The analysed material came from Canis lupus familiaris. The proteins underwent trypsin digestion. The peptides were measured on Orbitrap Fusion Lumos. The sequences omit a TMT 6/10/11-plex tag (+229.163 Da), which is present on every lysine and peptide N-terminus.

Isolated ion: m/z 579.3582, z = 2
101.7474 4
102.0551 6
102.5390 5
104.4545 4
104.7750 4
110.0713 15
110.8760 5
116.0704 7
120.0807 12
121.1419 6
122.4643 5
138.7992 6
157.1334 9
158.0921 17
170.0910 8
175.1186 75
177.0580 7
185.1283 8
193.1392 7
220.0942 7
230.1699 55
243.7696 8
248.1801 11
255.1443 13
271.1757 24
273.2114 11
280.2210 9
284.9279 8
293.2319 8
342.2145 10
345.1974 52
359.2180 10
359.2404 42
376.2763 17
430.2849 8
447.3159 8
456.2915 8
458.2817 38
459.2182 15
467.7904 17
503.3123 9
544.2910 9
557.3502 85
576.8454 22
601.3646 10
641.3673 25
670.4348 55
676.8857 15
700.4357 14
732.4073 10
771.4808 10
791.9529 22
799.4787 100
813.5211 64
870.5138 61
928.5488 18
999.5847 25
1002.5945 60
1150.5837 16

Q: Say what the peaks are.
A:
y1 +R 175.1186
y3 +AL 359.2404
y5 +IE 601.3646
y6 +V 700.4357
y7 +L 813.5211
b1 +D 345.1974
b2 +L 458.2817
b3 +V 557.3502
b4 +I 670.4348
b5 +E 799.4787
b6 +A 870.5138
y1-NH3 158.0921
y2-NH3 271.1757
y3-NH3 342.2145
a2 430.2849
a5 771.4808
int. AL-CO 157.1334
int. AL 185.1283
imm E 102.0551
whole tag 230.1699

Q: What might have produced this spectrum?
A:
* DLVIEALR | confident, 99%

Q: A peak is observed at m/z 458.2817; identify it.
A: The ion b2 accounts for m/z 458.2817: the first 2 residues (DL), charge 1+.